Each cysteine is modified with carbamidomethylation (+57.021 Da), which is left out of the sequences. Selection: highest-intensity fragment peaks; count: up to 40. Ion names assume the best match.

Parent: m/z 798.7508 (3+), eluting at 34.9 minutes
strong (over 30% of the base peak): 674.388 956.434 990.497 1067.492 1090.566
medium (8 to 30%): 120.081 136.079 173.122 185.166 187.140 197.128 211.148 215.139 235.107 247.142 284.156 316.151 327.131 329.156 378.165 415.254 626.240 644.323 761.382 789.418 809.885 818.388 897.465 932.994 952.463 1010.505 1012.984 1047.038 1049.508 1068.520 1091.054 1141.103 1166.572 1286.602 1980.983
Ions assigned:
120.081: imm(F)
197.128: b2-H2O
215.139: b2
284.156: b3-H2O
316.151: int. SID
415.254: b4
897.465: y16²⁺
932.994: y17²⁺
990.497: y18²⁺
1010.505: y8
1047.038: y19²⁺
1090.566: y20²⁺
Top hit: LTSIDASAIVNAIDKFEDDKTK
Estimated probability: 90%
Theoretical neutral mass: 2393.2326 Da | Precursor error: -0.8 ppm | Measured neutral mass: 2393.231 Da | Residues whose order the peaks leave open: L1-T2, S7-D14, K15-K22

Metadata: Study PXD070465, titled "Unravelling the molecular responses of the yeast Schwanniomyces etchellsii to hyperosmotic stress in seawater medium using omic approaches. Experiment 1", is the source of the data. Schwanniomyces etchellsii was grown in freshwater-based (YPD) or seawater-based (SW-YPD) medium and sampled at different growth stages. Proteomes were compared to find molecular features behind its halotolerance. Sample conditions: organism: Schwanniomyces etchellsii; strain: CECT 11406; material: yeast cells. The proteins had been digested by trypsin. The instrument used was TripleTOF 6600+.